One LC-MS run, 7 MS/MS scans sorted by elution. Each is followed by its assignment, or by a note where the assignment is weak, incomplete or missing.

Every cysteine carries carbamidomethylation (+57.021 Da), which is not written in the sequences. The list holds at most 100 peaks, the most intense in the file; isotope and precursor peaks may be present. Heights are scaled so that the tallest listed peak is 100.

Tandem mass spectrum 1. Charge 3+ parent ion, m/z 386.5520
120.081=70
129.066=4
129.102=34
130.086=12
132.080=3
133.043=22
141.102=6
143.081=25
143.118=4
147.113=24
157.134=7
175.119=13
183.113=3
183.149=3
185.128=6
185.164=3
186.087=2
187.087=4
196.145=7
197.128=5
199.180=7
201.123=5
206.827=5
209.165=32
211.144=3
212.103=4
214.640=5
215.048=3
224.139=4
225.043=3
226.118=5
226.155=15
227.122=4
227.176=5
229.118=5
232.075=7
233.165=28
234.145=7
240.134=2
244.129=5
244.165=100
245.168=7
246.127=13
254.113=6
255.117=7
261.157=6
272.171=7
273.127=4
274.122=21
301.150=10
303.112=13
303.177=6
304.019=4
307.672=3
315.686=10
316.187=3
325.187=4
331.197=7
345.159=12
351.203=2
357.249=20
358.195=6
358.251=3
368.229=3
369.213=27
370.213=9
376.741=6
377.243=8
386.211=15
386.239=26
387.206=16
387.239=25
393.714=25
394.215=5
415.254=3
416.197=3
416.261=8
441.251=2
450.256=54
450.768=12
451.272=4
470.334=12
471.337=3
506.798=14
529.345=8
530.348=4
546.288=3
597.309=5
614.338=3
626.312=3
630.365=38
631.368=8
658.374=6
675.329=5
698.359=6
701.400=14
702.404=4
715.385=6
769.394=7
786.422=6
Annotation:
129.102 y(1)-H2O
130.086 y(1)-NH3
133.043 imm C(cam)
143.081 b(2)
147.113 y(1)
226.155 y(2)-H2O
244.165 y(2)
245.168 y(2) 13C
303.112 internal AAC
315.686 y(5)^2
316.187 y(5)^2 13C
345.159 internal ACL
351.203 y(6)^2
357.249 y(3)
358.251 y(3) 13C
387.206 internal CLL
416.197 internal AACL
450.768 y(8)^2
451.272 y(8)^2 13C
470.334 y(4)
471.337 y(4) 13C
630.365 y(5)
631.368 y(5) 13C
701.400 y(6)
702.404 y(6) 13C
Match: AADKAACLLPK
ID confidence: firm, 99%
PTMs: only the fixed ones
Calculated mass: 1156.6274 Da
Mass error: +5.8 ppm
Explained intensity: 38%
Cleavage: one end was not made by the enzyme

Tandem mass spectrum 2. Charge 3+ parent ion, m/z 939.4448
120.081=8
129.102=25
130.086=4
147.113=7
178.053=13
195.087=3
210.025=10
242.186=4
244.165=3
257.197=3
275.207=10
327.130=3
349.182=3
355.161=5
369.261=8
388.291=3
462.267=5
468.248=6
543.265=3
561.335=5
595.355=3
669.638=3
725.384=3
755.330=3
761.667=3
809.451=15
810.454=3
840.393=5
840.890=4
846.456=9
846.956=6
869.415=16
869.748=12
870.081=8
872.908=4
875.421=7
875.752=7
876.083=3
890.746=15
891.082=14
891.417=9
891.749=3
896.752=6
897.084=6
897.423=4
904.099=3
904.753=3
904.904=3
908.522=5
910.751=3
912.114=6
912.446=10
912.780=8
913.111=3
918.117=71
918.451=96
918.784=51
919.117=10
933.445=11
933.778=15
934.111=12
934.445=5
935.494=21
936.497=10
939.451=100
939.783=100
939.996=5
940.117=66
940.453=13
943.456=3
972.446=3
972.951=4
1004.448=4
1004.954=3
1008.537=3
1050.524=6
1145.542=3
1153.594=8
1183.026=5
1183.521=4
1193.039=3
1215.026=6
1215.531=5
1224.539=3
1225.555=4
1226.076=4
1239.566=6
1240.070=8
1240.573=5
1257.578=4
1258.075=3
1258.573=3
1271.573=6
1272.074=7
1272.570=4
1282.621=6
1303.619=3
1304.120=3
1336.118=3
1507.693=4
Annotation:
120.081 imm F
129.102 y(1)-H2O
130.086 y(1)-NH3
147.113 y(1)
257.197 y(2)-H2O
275.207 y(2)
369.261 b(3)
388.291 y(3)
595.355 b(5)
809.451 b(7)
810.454 b(7) 13C
904.904 b(15)^2
908.522 b(8)
918.117 p-CH4SO^3
918.451 p-CH4SO^3 13C
918.784 p-CH4SO^3 13C2
919.117 p-CH4SO^3 13C3
933.445 p-H2O^3
933.778 p-H2O^3 13C
934.111 p-H2O^3 13C2
934.445 p-H2O^3 13C3
939.451 p^3
939.783 p^3 13C
940.117 p^3 13C2
940.453 p^3 13C3
972.446 y(16)-CH4SO^2
972.951 y(16)-CH4SO^2 13C
1004.448 y(16)^2
1004.954 y(16)^2 13C
1008.537 y(8)
1145.542 y(9)
1215.026 b(20)^2
1215.531 b(20)^2 13C
1224.539 y(20)^2
1271.573 b(21)^2
1272.074 b(21)^2 13C
1272.570 b(21)^2 13C2
Match: LVRPEVDVM[Oxidation]CTAFHDNEETFLKK, carrying a sodium ion in place of a proton (+21.982 Da) at an undetermined site
ID confidence: good, 90%

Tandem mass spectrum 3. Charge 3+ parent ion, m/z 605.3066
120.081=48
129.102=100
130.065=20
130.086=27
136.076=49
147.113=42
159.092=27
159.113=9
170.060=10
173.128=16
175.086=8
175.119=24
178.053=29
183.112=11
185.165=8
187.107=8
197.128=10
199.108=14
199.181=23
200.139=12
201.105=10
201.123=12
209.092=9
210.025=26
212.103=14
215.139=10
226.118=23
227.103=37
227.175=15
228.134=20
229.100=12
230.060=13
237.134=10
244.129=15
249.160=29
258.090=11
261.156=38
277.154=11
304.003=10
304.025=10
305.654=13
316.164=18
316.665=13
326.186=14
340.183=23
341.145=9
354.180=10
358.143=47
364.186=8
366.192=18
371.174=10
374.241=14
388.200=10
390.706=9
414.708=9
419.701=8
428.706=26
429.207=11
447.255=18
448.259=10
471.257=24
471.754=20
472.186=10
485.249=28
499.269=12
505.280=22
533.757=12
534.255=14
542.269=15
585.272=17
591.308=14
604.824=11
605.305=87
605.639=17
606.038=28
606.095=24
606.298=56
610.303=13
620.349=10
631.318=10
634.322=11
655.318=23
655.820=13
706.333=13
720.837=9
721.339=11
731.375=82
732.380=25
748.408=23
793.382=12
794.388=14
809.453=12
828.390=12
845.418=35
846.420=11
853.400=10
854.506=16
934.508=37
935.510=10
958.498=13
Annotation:
129.102 y(1)-H2O
130.086 y(1)-NH3
147.113 y(1)
212.103 b(2)-CH4SO
244.129 y(2)-NH3
258.090 b(2)-H2O
261.156 y(2)
341.145 internal NPE
358.143 internal PEM
364.186 b(6)-H2O^2
366.192 y(6)^2
371.174 b(3)-H2O
374.241 y(3)
419.701 b(7)-H2O^2
428.706 b(7)^2
429.207 b(7)^2 13C
472.186 internal NPEM
485.249 b(8)^2
499.269 b(4)-H2O
505.280 y(4)
533.757 b(9)-NH3^2
534.255 b(9)-NH3^2 13C
542.269 b(9)^2
585.272 internal PEMLN
605.305 p^3
605.639 p^3 13C
634.322 y(5)
655.318 b(11)^2
655.820 b(11)^2 13C
720.837 b(12)^2
721.339 b(12)^2 13C
731.375 y(6)
732.380 y(6) 13C
828.390 y(7)-NH3
845.418 y(7)
846.420 y(7) 13C
958.498 y(8)
Match: M[Oxidation]QLKPME[Dehydrated]INPEMLNK
ID confidence: good, 85%
Other possibilities: other [speculative, 15%]
PTMs: oxidation on M1 and dehydration on E7
Calculated mass: 1812.8936 Da
Mass error: +2.4 ppm
Explained intensity: 45%

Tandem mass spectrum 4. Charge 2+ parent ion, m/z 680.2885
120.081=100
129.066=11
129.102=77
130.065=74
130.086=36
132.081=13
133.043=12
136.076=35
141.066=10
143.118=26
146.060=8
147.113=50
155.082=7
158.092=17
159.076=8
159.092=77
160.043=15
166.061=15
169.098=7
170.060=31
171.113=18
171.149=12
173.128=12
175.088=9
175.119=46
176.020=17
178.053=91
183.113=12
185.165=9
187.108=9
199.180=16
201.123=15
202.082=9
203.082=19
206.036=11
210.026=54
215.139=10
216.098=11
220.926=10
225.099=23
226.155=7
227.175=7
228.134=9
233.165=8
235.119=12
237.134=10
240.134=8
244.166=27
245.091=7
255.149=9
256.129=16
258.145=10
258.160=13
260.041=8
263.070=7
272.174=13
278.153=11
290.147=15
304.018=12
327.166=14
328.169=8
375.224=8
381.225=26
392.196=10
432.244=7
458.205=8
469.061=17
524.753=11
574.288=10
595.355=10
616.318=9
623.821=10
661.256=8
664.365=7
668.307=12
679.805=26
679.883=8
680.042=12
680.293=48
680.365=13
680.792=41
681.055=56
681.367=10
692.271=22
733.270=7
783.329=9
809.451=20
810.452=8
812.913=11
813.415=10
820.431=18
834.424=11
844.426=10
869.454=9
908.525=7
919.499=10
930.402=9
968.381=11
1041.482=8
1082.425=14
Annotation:
120.081 imm F
129.102 y(1)-H2O
130.086 y(1)-NH3
147.113 y(1)
155.082 b(2)-CH4SO
278.153 y(2)
392.196 y(3)
668.307 y(5)
680.293 p^2
680.792 p^2 13C
692.271 b(7)
783.329 y(6)
930.402 y(7)
968.381 b(9)
1082.425 b(10)
Match: M[Oxidation]AGT[Dehydrated]AFDFENMK
ID confidence: tentative, 40%
Other possibilities: other [tentative, 60%]

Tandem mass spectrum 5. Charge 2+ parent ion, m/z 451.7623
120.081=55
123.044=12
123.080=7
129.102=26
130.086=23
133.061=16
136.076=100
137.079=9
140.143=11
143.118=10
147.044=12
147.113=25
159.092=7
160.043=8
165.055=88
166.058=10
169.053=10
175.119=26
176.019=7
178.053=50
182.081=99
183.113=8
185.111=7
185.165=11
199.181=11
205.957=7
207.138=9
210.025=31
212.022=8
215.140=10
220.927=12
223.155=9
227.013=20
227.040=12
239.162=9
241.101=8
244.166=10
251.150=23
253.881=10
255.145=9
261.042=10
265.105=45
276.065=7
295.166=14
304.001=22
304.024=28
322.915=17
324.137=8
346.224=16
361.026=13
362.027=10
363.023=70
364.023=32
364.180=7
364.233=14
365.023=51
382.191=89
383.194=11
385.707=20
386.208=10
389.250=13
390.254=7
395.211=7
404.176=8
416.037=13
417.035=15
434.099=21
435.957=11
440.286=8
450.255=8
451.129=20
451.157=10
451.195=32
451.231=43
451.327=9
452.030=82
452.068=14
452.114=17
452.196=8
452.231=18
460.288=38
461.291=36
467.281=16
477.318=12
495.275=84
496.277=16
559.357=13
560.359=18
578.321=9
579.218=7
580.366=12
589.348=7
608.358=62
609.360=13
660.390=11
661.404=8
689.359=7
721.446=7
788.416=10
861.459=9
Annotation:
136.076 imm Y
137.079 imm Y 13C
182.081 y(1)
295.166 y(2)
364.180 b(3)-H2O
364.233 internal IHI
382.191 b(3)
383.194 b(3) 13C
467.281 a(4)
477.318 internal IHIL
495.275 b(4)
496.277 b(4) 13C
580.366 a(5)
608.358 b(5)
609.360 b(5) 13C
721.446 b(6)
Match: MIHILLY
ID confidence: good, 85%
Other possibilities: other [speculative, 15%]
PTMs: none
Calculated mass: 901.5095 Da
Mass error: +0.6 ppm
Explained intensity: 27%
Cleavage: one end was not made by the enzyme

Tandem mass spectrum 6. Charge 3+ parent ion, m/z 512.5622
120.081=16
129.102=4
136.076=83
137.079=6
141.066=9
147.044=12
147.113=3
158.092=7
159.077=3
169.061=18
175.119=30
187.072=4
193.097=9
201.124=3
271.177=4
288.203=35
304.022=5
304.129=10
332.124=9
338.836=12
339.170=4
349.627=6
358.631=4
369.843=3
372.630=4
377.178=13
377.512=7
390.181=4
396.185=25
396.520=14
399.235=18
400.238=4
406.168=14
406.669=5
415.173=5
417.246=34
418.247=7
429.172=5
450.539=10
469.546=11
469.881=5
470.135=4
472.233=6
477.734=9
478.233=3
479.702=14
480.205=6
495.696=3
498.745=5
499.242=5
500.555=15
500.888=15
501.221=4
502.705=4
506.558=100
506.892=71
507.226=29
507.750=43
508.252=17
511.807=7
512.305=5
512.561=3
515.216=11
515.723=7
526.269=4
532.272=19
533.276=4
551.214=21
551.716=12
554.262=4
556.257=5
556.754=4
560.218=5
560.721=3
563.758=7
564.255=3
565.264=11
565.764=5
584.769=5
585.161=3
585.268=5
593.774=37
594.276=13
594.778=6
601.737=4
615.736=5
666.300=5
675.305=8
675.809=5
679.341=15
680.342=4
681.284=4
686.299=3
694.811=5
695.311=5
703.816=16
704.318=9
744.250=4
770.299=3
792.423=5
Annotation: nothing assigned
Match: unknown

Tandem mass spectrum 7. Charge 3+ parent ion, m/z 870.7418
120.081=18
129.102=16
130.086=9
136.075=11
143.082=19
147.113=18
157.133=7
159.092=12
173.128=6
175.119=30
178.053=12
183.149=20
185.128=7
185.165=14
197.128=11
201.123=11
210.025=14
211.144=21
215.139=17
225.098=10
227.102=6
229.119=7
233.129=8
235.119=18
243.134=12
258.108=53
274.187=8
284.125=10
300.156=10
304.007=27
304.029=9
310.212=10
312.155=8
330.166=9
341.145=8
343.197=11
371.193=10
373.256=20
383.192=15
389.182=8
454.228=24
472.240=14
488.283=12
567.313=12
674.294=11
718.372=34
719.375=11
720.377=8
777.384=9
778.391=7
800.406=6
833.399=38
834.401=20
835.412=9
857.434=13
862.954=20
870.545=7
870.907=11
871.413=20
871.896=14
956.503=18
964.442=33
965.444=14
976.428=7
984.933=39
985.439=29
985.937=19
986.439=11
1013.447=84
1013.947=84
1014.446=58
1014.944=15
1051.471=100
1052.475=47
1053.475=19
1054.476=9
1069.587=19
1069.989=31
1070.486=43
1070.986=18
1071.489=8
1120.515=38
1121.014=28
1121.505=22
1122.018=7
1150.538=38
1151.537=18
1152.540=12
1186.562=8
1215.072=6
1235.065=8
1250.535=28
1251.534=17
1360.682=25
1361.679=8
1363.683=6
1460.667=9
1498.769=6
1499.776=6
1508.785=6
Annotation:
143.082 b(2)
175.119 y(1)
183.149 internal PL-CO
197.128 internal LT-H2O
201.123 internal DL-CO
211.144 internal PL
215.139 internal LT
227.102 internal EP
229.119 internal DL
258.108 b(3)
274.187 y(2)
300.156 internal ADL
310.212 internal PLV
312.155 internal DLT-H2O
330.166 internal DLT
343.197 a(4)
371.193 b(4)
373.256 y(3)
454.228 b(5)-H2O
472.240 b(5)
488.283 y(4)
567.313 b(6)-H2O
718.372 y(6)
719.375 y(6) 13C
720.377 y(6) 13C2
833.399 y(7)
834.401 y(7) 13C
964.442 y(8)
965.444 y(8) 13C
976.428 y(17)-NH3^2
984.933 y(17)^2
985.439 y(17)^2 13C
985.937 y(17)^2 13C2
986.439 y(17)^2 13C3
1013.447 y(18)^2
1013.947 y(18)^2 13C
1014.446 y(18)^2 13C2
1014.944 y(18)^2 13C3
1051.471 y(9)
1052.475 y(9) 13C
1053.475 y(9) 13C2
1054.476 y(9) 13C3
1069.989 y(19)^2
1070.486 y(19)^2 13C
1070.986 y(19)^2 13C2
1071.489 y(19)^2 13C3
1120.515 y(20)^2
1121.014 y(20)^2 13C
1150.538 y(10)
1151.537 y(10) 13C
1152.540 y(10) 13C2
1250.535 b(12)
1251.534 b(12) 13C
1360.682 y(12)
1361.679 y(12) 13C
1460.667 b(14)
Match: AADLTLGPEACEPLVSMDTEDVVR, carrying a sodium ion in place of a proton (+21.982 Da) at an undetermined site
ID confidence: good, 90%

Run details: Sample: Homo sapiens. Single-cell label-free proteomics compared human oocytes at the germinal vesicle (immature) stage with metaphase II oocytes matured in vitro or in vivo, to describe protein changes during maturation and heterogeneity of in vitro matured oocytes. Several oocytes were often taken from the same donor. Sample conditions: material: oocyte (single cell); time: metaphase II; treatment: in vivo maturation. The digestion used trypsin. Instrument: Q Exactive HF (fragmentation by HCD).